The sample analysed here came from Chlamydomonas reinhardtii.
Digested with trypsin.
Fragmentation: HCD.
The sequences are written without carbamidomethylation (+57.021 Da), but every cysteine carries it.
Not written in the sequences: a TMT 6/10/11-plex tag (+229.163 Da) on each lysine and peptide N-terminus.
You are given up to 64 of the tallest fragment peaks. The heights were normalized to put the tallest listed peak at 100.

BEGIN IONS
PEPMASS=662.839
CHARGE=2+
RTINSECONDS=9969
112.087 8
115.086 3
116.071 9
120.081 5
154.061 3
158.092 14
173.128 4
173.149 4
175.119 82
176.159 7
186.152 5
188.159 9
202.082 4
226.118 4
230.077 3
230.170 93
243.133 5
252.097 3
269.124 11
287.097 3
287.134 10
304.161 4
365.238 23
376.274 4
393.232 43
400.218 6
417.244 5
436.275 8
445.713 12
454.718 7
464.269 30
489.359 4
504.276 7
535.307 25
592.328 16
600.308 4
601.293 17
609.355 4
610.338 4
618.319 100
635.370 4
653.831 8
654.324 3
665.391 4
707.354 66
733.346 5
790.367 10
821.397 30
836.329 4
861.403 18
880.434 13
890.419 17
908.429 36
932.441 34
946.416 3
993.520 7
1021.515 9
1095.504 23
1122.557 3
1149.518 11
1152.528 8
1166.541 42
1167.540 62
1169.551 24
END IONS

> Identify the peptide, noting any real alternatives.
YAAGDNSLER (confidence 0.99)

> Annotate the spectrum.
immonium R-NH3 112.09; y(1)-NH3 158.09; y(1) 175.12; internal-NS 202.08; internal-DN 230.08; tag ion 230.17; internal-LE 243.13; internal-GDN 287.10; y(2)-NH3 287.13; y(2) 304.16; a(1) 365.24; b(1) 393.23; y(3)-NH3 400.22; y(3) 417.24; a(2) 436.28; b(2) 464.27; y(4) 504.28; b(3) 535.31; b(4) 592.33; y(5)-H2O 600.31; y(5)-NH3 601.29; y(5) 618.32; p-H2O++ 653.83; p-NH3++ 654.32; b(5) 707.35; y(6) 733.35; y(7) 790.37; b(6) 821.40; y(8) 861.40; a(7) 880.43; b(7)-H2O 890.42; b(7) 908.43; y(9) 932.44; a(8) 993.52; b(8) 1021.52

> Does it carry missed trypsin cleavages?
None present.

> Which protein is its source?
Protein kinase domain-containing protein (CHLRE_10g457700v5, A0A2K3DBM5), residues 64 to 73.

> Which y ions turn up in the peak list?
y1, y2, y3, y4, y5, y6, y7, y8 and y9.

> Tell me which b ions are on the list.
b1, b2, b3, b4, b5, b6, b7 and b8.